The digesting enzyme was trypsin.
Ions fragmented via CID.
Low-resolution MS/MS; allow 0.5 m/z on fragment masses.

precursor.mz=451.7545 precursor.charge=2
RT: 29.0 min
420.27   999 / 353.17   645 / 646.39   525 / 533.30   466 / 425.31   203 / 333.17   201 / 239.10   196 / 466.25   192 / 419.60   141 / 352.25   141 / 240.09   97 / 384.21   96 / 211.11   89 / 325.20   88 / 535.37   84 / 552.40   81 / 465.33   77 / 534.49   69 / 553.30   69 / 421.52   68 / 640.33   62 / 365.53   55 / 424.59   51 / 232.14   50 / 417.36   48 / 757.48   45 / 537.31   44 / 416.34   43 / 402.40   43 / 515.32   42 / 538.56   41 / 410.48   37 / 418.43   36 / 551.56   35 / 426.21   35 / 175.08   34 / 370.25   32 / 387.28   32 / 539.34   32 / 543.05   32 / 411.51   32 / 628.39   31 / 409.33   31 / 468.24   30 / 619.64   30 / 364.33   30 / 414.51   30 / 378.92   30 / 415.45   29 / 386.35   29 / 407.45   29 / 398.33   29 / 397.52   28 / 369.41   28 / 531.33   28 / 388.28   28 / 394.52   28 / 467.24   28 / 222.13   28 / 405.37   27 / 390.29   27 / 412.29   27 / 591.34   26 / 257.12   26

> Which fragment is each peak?
175.08 is y1, 232.14 is y2, 333.17 is y3, 420.27 is y4, 211.11 is y4^2+, 533.30 is y5, 646.39 is y6, 257.12 is b2, 370.25 is b3, 515.32 is y5-H2O, 628.39 is y6-H2O, 239.10 is b2-H2O, 352.25 is b3-H2O, 353.17 is b3-NH3, 465.33 is b4-H2O, 466.25 is b4-NH3, 552.40 is b5-H2O, 467.24 is b4-NH3 13C, 534.49 is y5 13C

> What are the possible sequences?
QQLLSTGR
Confidence: 0.99

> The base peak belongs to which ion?
At m/z 420.27: y4, corresponding to the last 4 residues (STGR), charge 1+.